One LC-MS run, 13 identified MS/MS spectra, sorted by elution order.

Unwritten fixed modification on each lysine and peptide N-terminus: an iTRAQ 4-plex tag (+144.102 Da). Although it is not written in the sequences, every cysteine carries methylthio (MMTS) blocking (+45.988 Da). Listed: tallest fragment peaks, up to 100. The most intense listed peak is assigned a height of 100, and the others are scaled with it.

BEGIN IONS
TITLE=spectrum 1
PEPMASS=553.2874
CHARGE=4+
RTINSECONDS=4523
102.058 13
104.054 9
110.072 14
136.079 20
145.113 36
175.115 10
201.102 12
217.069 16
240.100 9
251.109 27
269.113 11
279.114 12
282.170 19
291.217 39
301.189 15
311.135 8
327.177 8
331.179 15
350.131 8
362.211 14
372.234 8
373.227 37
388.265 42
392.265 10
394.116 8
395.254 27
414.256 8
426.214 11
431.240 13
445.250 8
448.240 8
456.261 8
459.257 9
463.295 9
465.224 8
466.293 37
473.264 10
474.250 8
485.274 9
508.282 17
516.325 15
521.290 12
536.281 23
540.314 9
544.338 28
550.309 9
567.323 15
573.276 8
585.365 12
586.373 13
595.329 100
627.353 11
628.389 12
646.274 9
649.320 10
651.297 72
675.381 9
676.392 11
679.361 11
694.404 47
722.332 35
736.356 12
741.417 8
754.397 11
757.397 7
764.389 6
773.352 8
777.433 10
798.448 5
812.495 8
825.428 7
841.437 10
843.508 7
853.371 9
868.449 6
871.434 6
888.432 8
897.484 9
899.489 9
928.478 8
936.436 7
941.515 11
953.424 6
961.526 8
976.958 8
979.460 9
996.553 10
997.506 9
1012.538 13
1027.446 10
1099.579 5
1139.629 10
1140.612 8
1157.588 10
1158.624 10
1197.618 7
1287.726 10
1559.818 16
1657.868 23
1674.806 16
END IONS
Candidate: IDYDAMAEQAERERPK
Match confidence: highly likely, 90%
Runners-up: none found
PTMs: only the fixed ones | Observed mass: 2209.120 Da
Matched peaks: [(104.054, "imm. M"), (136.079, "imm. Y"), (291.217, "y1"), (373.227, "b2"), (388.265, "y2"), (508.282, "a3"), (536.281, "b3"), (651.297, "b4"), (679.361, "y10^2"), (722.332, "b5"), (812.495, "y5-NH3"), (853.371, "b6"), (941.515, "y6-NH3"), (976.958, "y15^2"), (1139.629, "y8-H2O"), (1140.612, "y8-NH3"), (1559.818, "y12"), (1674.806, "y13")]

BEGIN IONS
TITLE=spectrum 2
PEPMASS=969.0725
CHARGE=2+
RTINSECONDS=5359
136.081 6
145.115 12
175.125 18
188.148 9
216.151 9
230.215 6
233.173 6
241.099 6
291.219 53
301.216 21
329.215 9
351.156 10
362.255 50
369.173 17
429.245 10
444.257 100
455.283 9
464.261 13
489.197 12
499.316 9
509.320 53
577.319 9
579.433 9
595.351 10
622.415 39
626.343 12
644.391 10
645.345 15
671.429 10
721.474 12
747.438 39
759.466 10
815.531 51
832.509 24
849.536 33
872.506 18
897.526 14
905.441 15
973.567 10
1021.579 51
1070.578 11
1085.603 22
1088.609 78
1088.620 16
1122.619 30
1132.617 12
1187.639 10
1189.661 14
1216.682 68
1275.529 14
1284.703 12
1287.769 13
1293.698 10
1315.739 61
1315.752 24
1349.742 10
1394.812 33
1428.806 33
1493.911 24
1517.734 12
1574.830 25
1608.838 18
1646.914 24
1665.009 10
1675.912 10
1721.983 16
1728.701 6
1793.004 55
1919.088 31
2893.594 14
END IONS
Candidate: ALDVKTGDQVLFAK
Match confidence: almost certain, 99%
Runners-up: none found
PTMs: only the fixed ones | Observed mass: 1936.130 Da
Matched peaks: [(188.148, "a1"), (291.219, "y1"), (362.255, "y2"), (444.257, "b3"), (509.320, "y3"), (622.415, "y4"), (721.474, "y5"), (747.438, "y11^2"), (815.531, "b5"), (832.509, "y6-NH3"), (849.536, "y6"), (1021.579, "y8"), (1088.620, "b8"), (1122.619, "y9"), (1216.682, "b9"), (1315.752, "b10"), (1394.812, "y10"), (1428.806, "b11"), (1493.911, "y11"), (1646.914, "b13"), (1721.983, "y13")]

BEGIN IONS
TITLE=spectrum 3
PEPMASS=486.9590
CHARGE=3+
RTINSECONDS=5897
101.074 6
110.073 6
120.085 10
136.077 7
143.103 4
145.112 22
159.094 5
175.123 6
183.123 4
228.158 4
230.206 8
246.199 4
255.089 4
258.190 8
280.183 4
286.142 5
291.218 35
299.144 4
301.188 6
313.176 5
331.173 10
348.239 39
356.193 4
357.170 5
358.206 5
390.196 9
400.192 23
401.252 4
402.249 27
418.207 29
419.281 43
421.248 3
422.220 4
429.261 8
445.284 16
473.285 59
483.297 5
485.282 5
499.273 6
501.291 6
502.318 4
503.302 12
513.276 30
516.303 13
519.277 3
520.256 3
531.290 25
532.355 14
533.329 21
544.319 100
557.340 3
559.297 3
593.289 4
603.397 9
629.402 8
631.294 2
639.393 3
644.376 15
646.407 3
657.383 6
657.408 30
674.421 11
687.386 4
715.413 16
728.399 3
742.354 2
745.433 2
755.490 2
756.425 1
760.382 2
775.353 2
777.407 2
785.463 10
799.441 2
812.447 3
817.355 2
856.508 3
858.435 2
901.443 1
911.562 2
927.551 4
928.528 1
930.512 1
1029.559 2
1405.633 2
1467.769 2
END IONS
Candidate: LSGAALQAALAGK
Match confidence: almost certain, 99%
Runners-up: none found
PTMs: only the fixed ones | Observed mass: 1457.855 Da
Matched peaks: [(258.190, "b1"), (291.218, "y1"), (348.239, "y2"), (402.249, "b3"), (419.281, "y3"), (473.285, "b4"), (532.355, "y4"), (544.319, "b5"), (603.397, "y5"), (639.393, "b6-H2O"), (657.408, "b6"), (674.421, "y6"), (785.463, "b7"), (856.508, "b8"), (927.551, "b9")]

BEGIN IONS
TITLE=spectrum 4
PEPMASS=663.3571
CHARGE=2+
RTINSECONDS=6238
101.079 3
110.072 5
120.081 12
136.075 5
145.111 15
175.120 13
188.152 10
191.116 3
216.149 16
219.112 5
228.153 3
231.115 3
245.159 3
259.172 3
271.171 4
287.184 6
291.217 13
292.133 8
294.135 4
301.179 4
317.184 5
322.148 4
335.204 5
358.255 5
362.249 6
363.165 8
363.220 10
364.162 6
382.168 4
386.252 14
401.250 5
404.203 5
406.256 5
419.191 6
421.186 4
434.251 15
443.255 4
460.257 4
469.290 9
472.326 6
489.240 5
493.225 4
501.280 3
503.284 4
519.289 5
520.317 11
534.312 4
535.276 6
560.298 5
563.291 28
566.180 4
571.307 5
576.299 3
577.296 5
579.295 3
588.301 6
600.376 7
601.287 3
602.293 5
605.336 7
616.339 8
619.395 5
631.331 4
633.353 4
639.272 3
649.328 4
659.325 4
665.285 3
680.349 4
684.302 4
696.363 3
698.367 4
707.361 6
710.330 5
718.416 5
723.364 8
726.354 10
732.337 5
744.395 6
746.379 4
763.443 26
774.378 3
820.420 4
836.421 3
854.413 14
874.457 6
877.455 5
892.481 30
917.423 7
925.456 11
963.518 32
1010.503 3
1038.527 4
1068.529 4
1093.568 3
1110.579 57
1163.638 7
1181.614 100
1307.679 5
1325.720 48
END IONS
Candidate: AFAEYQALLR
Match confidence: almost certain, 99%
Runners-up: none found
PTMs: only the fixed ones | Observed mass: 1324.700 Da
Matched peaks: [(120.081, "imm. F"), (136.075, "imm. Y"), (175.120, "y1"), (188.152, "a1"), (216.149, "b1"), (271.171, "y2-NH3"), (363.165, "int(YQA)"), (363.220, "b2"), (406.256, "a3"), (434.251, "b3"), (472.326, "y4"), (563.291, "b4"), (600.376, "y5"), (726.354, "b5"), (763.443, "y6"), (836.421, "b6-H2O"), (854.413, "b6"), (892.481, "y7"), (925.456, "b7"), (963.518, "y8"), (1038.527, "b8"), (1093.568, "y9-NH3"), (1110.579, "y9"), (1325.720, "parent")]

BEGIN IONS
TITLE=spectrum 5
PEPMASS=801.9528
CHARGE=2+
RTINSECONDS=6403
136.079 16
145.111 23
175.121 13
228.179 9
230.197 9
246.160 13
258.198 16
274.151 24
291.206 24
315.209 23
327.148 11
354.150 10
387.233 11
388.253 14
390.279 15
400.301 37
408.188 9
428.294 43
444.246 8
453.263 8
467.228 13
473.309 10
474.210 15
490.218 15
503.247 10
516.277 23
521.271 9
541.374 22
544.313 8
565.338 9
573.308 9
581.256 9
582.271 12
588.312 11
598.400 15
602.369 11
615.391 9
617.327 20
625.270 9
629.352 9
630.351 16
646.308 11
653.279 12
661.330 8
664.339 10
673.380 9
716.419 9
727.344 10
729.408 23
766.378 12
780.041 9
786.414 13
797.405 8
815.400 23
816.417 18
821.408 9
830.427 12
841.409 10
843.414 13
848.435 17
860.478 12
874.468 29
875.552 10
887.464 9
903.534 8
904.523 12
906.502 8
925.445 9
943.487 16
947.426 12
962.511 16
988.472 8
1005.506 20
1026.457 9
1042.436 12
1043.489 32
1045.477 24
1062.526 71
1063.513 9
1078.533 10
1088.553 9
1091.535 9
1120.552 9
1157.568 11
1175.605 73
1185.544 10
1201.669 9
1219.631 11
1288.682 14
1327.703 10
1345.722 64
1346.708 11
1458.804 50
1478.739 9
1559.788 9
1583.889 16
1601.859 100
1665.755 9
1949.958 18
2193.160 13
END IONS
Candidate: IGILGMGTVGQGTVR
Match confidence: almost certain, 99%
Runners-up: none found
PTMs: only the fixed ones | Observed mass: 1601.891 Da
Matched peaks: [(175.121, "y1"), (230.197, "a1"), (258.198, "b1"), (315.209, "b2"), (400.301, "a3"), (428.294, "b3"), (541.374, "b4"), (588.312, "y12^2"), (598.400, "b5"), (617.327, "y6"), (716.419, "y7"), (874.468, "y9"), (988.472, "y10-NH3"), (1005.506, "y10"), (1062.526, "y11"), (1175.605, "y12"), (1288.682, "y13"), (1327.703, "y14-H2O"), (1345.722, "y14")]

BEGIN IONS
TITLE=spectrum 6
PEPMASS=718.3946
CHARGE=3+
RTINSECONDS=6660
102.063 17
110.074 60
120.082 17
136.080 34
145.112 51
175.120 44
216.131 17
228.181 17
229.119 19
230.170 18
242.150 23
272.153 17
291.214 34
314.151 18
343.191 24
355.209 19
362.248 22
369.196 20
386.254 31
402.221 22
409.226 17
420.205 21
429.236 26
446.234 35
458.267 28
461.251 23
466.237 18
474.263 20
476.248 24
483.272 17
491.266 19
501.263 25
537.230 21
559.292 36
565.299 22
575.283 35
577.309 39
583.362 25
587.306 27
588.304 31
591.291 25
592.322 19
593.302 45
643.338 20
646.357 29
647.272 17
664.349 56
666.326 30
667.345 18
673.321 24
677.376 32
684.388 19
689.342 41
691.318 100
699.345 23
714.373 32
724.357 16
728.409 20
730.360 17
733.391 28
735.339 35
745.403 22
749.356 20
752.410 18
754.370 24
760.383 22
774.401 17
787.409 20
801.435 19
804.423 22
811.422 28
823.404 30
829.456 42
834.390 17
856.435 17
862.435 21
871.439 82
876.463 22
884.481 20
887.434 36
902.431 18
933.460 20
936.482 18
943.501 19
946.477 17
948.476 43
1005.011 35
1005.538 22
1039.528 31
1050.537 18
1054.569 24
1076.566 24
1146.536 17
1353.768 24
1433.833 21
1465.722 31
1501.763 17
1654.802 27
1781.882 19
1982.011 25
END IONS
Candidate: IQLFVSRDNLGEEVYAR
Match confidence: highly likely, 90%
Runners-up: none found
PTMs: only the fixed ones | Observed mass: 2152.162 Da
Matched peaks: [(120.082, "imm. F"), (145.112, "tag ion"), (175.120, "y1"), (386.254, "b2"), (409.226, "y3"), (491.266, "y4-NH3"), (749.356, "y6-NH3"), (754.370, "y13^2"), (823.404, "y7"), (936.482, "y8"), (948.476, "y16^2"), (1050.537, "y9"), (1654.802, "y14")]

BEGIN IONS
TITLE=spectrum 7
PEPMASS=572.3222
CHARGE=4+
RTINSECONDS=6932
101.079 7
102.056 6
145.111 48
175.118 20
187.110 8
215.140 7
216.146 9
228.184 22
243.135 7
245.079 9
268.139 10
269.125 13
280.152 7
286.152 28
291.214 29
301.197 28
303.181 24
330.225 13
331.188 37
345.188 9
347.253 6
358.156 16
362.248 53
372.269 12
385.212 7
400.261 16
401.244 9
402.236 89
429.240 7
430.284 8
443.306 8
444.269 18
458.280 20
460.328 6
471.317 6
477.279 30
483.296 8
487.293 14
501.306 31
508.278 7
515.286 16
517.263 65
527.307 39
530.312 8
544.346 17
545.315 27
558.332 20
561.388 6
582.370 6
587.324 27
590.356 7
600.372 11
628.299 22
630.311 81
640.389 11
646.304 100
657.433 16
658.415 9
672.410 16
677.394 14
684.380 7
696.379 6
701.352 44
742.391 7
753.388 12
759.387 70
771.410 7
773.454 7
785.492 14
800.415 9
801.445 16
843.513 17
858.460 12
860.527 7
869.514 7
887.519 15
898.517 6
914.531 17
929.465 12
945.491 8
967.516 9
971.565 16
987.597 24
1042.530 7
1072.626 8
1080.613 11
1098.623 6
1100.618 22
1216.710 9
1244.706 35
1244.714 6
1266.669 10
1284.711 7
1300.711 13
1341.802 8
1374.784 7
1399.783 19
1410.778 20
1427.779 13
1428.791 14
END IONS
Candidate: AEGIDAVEVKVPLSIDAK
Match confidence: highly likely, 90%
Runners-up: none found
PTMs: only the fixed ones | Observed mass: 2285.260 Da
Matched peaks: [(216.146, "b1"), (291.214, "y1"), (345.188, "b2"), (362.248, "y2"), (444.269, "y7^2"), (477.279, "y3"), (483.296, "int(EVK-H2O)"), (487.293, "a4"), (501.306, "int(EVK)"), (515.286, "b4"), (590.356, "y4"), (630.311, "b5"), (677.394, "y5"), (701.352, "b6"), (773.454, "y6-NH3"), (800.415, "b7"), (869.514, "y7-H2O"), (887.519, "y7"), (929.465, "b8"), (971.565, "y16^2"), (1300.711, "b10"), (1399.783, "b11")]

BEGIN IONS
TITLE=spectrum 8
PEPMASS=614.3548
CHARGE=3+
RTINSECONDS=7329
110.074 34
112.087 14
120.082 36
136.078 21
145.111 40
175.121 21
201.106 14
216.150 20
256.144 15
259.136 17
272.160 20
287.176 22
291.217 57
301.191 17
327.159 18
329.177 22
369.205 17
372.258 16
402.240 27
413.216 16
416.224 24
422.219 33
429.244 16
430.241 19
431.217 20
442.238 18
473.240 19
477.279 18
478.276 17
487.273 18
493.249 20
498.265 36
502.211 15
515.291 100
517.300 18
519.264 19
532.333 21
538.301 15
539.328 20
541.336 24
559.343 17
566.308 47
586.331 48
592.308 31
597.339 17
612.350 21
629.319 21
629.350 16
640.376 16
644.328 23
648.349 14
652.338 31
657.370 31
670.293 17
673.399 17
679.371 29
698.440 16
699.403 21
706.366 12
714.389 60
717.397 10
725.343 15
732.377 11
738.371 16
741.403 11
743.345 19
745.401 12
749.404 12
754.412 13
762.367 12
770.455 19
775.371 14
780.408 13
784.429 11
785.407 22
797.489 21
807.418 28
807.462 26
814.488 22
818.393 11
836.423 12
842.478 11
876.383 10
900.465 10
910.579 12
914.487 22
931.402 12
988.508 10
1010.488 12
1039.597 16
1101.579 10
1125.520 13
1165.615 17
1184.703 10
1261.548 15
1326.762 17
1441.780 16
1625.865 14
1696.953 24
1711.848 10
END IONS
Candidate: AAIDAAGAEIVTVALRR
Match confidence: almost certain, 99%
Runners-up: none found
PTMs: only the fixed ones | Observed mass: 1840.043 Da
Matched peaks: [(112.087, "imm. R-NH3"), (145.111, "tag ion"), (175.121, "y1"), (216.150, "b1"), (515.291, "b4"), (586.331, "b5"), (657.370, "b6"), (698.440, "y6-NH3"), (714.389, "b7"), (797.489, "y7-NH3"), (910.579, "y8-NH3"), (914.487, "b9"), (1184.703, "y11"), (1326.762, "b13")]

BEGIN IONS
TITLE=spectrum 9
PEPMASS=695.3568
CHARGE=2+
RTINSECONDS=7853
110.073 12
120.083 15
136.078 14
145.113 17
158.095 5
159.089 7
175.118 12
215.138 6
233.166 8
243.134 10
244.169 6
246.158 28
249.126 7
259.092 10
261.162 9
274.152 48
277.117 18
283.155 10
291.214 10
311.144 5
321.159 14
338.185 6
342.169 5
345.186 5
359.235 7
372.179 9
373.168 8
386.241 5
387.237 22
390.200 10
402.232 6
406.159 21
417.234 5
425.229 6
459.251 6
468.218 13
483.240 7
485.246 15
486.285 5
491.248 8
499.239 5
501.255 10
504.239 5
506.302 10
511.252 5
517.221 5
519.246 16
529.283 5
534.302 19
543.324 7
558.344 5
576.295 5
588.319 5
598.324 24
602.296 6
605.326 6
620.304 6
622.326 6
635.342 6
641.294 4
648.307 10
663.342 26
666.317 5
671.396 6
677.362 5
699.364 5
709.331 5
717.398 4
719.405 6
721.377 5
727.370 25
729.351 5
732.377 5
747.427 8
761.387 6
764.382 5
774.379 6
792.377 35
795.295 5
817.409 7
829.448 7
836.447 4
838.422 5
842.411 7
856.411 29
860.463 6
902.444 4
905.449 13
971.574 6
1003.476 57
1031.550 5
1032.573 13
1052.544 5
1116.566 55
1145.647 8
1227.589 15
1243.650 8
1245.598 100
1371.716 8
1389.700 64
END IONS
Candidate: EIFEEIFYR
Match confidence: almost certain, 99%
Runners-up: none found
PTMs: only the fixed ones | Observed mass: 1388.699 Da
Matched peaks: [(120.083, "imm. F"), (136.078, "imm. Y"), (158.095, "y1-NH3"), (175.118, "y1"), (215.138, "int(EI-CO)"), (243.134, "int(EI)"), (246.158, "a1"), (259.092, "int(EE)"), (274.152, "b1"), (277.117, "int(FE)"), (321.159, "y2-NH3"), (338.185, "y2"), (359.235, "a2"), (387.237, "b2"), (390.200, "int(IFE)"), (406.159, "int(FEE)"), (468.218, "y3-NH3"), (485.246, "y3"), (506.302, "a3"), (534.302, "b3"), (598.324, "y4"), (663.342, "b4"), (727.370, "y5"), (774.379, "b5-H2O"), (792.377, "b5"), (838.422, "y6-H2O"), (856.411, "y6"), (1003.476, "y7"), (1052.544, "b7"), (1116.566, "y8"), (1389.700, "parent")]

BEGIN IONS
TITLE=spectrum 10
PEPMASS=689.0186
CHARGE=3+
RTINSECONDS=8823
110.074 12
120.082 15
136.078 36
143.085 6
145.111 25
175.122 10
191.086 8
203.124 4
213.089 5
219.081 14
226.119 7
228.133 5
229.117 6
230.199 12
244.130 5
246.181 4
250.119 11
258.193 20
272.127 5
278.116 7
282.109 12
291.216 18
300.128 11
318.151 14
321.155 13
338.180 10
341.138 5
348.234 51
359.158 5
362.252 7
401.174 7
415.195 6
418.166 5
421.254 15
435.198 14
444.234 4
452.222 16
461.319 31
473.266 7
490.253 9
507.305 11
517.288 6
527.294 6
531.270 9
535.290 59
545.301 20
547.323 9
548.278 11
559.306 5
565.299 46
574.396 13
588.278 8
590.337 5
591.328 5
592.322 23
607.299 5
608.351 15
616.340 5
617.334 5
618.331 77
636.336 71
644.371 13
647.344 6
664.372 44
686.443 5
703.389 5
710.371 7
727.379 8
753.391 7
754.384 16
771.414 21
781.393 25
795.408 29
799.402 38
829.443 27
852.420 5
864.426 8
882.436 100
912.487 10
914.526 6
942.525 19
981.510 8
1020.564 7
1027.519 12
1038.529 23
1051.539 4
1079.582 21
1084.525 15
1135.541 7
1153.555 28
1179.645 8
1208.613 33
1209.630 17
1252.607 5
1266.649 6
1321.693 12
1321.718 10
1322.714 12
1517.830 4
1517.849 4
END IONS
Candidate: IYNTYIDGVSMVLNYR
Match confidence: almost certain, 99%
Runners-up: none found
PTMs: only the fixed ones | Observed mass: 2064.034 Da
Matched peaks: [(136.078, "imm. Y"), (175.122, "y1"), (228.133, "int(LN)"), (229.117, "int(ID)"), (230.199, "a1"), (258.193, "b1"), (321.155, "y2-NH3"), (338.180, "y2"), (421.254, "b2"), (435.198, "y3-NH3"), (452.222, "y3"), (507.305, "a3"), (517.288, "b3-H2O"), (535.290, "b3"), (548.278, "y4-NH3"), (565.299, "y4"), (608.351, "a4"), (618.331, "b4-H2O"), (636.336, "b4"), (647.344, "y5-NH3"), (664.372, "y5"), (771.414, "a5"), (781.393, "b5-H2O"), (795.408, "y6"), (799.402, "b5"), (864.426, "y7-H2O"), (882.436, "y7"), (912.487, "b6"), (981.510, "y8"), (1027.519, "b7"), (1038.529, "y9"), (1084.525, "b8"), (1135.541, "y10-H2O"), (1153.555, "y10"), (1252.607, "b10-H2O"), (1266.649, "y11")]

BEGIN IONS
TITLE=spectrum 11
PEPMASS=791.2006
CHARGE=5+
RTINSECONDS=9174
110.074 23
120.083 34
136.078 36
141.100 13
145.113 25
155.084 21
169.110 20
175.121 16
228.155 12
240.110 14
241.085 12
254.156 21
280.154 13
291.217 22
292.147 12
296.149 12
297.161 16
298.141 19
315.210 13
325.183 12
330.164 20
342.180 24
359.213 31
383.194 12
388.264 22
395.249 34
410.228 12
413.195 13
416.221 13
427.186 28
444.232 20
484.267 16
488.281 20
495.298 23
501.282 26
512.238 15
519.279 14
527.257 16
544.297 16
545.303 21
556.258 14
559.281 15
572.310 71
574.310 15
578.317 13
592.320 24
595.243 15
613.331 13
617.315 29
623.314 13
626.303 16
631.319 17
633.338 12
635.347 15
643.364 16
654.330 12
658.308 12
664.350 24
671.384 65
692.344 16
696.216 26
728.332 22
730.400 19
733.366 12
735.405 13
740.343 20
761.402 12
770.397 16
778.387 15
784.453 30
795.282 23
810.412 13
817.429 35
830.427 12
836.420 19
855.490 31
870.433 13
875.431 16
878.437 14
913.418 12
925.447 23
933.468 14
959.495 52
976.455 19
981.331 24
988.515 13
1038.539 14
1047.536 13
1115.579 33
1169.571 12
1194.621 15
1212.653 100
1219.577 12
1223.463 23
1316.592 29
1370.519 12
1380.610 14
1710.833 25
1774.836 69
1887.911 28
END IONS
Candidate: IHPGDAM[Oxidation]DKNLYDLPAEEQANIPGVAASLEEALR
Match confidence: highly likely, 90%
Runners-up: none found
PTMs: oxidation on M7 | Observed mass: 3950.967 Da
Matched peaks: [(110.074, "imm. H"), (136.078, "imm. Y"), (175.121, "y1"), (325.183, "int(NIP)"), (330.164, "int(SLE)"), (395.249, "b2"), (488.281, "y4"), (617.315, "y5"), (664.350, "b5"), (692.344, "b10^2"), (730.400, "y6"), (735.405, "b6"), (817.429, "y7"), (830.427, "b12^2"), (959.495, "y9"), (1115.579, "y11"), (1194.621, "y12-H2O"), (1212.653, "y12"), (1774.836, "b13"), (1887.911, "b14")]

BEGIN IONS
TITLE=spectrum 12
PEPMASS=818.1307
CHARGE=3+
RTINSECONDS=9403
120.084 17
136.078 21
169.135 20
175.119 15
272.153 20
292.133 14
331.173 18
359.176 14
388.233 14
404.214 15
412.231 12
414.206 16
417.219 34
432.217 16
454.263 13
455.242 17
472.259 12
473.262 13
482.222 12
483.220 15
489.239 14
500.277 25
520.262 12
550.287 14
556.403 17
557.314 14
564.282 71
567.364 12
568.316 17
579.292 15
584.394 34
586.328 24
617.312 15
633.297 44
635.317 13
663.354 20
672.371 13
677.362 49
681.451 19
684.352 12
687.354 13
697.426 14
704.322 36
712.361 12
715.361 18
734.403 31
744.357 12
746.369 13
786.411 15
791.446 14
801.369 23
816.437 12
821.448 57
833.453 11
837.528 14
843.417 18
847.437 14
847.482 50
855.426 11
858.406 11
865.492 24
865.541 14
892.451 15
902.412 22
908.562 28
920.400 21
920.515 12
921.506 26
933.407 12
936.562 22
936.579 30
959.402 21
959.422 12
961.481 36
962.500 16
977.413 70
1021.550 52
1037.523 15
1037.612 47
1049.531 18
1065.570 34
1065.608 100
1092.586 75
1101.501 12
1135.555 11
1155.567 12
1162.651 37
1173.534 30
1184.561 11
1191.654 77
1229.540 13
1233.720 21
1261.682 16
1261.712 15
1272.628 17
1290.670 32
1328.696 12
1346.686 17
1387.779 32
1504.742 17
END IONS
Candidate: IRGLPPSAEPVVATVSALEFVR
Match confidence: almost certain, 99%
Runners-up: none found
PTMs: only the fixed ones | Observed mass: 2451.370 Da
Matched peaks: [(175.119, "y1"), (482.222, "int(PPSAE)"), (550.287, "y4"), (556.403, "a4"), (567.364, "b4-NH3"), (584.394, "b4"), (681.451, "b5"), (734.403, "y6"), (821.448, "y7"), (865.541, "b7"), (920.515, "y8"), (936.579, "b8"), (1021.550, "y9"), (1037.612, "a9"), (1065.608, "b9"), (1092.586, "y10"), (1162.651, "b10"), (1191.654, "y11"), (1261.712, "b11"), (1387.779, "y13")]

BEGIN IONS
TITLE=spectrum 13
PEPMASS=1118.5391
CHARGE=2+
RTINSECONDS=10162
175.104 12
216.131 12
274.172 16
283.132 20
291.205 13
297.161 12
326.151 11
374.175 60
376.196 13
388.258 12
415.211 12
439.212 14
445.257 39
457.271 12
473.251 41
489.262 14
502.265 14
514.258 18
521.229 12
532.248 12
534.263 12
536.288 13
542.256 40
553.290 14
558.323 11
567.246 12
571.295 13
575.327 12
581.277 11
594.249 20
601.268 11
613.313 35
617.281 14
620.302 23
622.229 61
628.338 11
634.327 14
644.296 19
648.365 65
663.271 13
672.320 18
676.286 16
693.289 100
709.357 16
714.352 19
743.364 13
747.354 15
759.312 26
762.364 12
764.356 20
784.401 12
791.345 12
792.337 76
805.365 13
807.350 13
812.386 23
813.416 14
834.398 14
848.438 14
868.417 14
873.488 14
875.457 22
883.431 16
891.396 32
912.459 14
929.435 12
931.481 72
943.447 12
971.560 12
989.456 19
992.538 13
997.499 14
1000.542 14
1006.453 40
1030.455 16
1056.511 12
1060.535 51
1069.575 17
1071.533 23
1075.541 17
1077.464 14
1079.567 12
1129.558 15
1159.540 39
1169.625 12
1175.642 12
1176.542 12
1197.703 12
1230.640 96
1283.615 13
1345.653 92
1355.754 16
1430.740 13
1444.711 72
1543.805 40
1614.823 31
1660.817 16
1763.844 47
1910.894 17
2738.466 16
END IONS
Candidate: DNVCAVVDAVEPADLAAFAR
Match confidence: almost certain, 99%
Runners-up: none found
PTMs: only the fixed ones | Observed mass: 2235.064 Da
Matched peaks: [(374.175, "b2"), (376.196, "y3-NH3"), (445.257, "a3"), (473.251, "b3"), (571.295, "y11-H2O^2"), (594.249, "a4"), (622.229, "b4"), (693.289, "b5"), (714.352, "y14-NH3^2"), (792.337, "b6"), (891.396, "b7"), (931.481, "y9"), (1006.453, "b8"), (1060.535, "y10"), (1077.464, "b9"), (1159.540, "b10-NH3"), (1176.542, "b10"), (1230.640, "y12"), (1345.653, "y13"), (1444.711, "y14"), (1543.805, "y15"), (1614.823, "y16"), (1763.844, "y17")]

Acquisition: The sample was obtained from Acidithiobacillus ferrooxidans ATCC 53993. The digesting enzyme was trypsin. Acquired on TripleTOF 5600.